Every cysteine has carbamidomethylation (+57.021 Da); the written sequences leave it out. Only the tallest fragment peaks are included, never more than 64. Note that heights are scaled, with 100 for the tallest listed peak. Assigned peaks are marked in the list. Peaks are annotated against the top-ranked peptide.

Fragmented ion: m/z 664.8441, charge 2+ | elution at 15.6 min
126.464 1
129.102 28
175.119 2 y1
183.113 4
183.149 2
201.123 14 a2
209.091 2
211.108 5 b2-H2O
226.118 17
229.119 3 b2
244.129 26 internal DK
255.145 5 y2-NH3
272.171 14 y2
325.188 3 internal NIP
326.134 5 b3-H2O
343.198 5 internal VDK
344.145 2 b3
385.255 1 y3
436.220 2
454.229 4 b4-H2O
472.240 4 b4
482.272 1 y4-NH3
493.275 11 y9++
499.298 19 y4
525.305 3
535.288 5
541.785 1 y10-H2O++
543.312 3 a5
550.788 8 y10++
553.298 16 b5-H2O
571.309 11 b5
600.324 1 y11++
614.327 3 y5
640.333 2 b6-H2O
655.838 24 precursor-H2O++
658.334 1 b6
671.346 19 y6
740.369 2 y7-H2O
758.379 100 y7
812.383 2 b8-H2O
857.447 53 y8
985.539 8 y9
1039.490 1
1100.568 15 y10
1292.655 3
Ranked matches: {"EVDKVSGDNIPR": "very high"}
Modifications: none; Precursor error: +0.3 ppm; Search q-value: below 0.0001; Source protein: PITH domain-containing protein (SMACR_05952, A0A8S8ZSY9); Position in protein: 146-157; Organism: Sordaria macrospora; Measured neutral mass: 1327.674 Da

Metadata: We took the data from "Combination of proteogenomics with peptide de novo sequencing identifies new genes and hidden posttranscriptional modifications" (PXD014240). Sample source (organism): Sordaria macrospora. Experimental condition: strain: R19027 (wild type); genotype: wild type; genome: PRJNA391581; material: mycelium; time: 7 days; medium: BMM liquid medium; method: trypsin digestion, pH 8. Digested with trypsin.